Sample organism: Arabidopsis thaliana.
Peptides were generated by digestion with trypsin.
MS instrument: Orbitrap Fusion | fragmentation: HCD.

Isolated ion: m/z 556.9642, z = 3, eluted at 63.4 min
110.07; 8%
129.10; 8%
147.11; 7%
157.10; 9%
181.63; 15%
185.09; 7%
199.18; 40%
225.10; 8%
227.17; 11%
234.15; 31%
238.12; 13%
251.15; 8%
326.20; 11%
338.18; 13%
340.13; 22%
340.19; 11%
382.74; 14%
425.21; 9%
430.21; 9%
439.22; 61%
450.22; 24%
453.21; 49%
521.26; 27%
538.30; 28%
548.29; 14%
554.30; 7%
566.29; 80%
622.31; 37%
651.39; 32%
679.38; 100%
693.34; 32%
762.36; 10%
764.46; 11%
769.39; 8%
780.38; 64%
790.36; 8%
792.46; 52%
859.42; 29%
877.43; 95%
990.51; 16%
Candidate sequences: {"LLDSHLIPSATASESK": "99%"}
Chemical formula: C72H121N19O26
Calculated mass: 1667.8730 Da
Precursor error: -1.3 ppm
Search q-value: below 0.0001
Source protein: 14-3-3-like protein G-BOX factor 14 kappa (GRF8, P48348)
Residues: 109-124
Organism: Arabidopsis thaliana
Observed mass: 1667.871 Da
Stretches of unproven order: D3-H5, S13-E14
Ion assignments:
110.07; 8% H immonium
129.10; 8% y1-H2O
147.11; 7% y1
157.10; 9% int(PS-CO)
181.63; 15% n/a
185.09; 7% int(PS)
199.18; 40% a2
225.10; 8% int(SH)
227.17; 11% b2
234.15; 31% y2
238.12; 13% n/a
251.15; 8% int(HL)
326.20; 11% n/a
338.18; 13% int(SHL)
340.13; 22% int(DSH)
340.19; 11% b6(2+)
382.74; 14% n/a
425.21; 9% n/a
430.21; 9% y9-H2O(2+)
439.22; 61% y9(2+)
450.22; 24% y4
453.21; 49% int(LDSH)
521.26; 27% y5
538.30; 28% a5
548.29; 14% b5-H2O
554.30; 7% n/a
566.29; 80% b5
622.31; 37% y6
651.39; 32% a6
679.38; 100% b6
693.34; 32% y7
762.36; 10% y8-H2O
764.46; 11% n/a
769.39; 8% y15-H2O(2+)
780.38; 64% y8
790.36; 8% n/a
792.46; 52% b7
859.42; 29% y9-H2O
877.43; 95% y9
990.51; 16% y10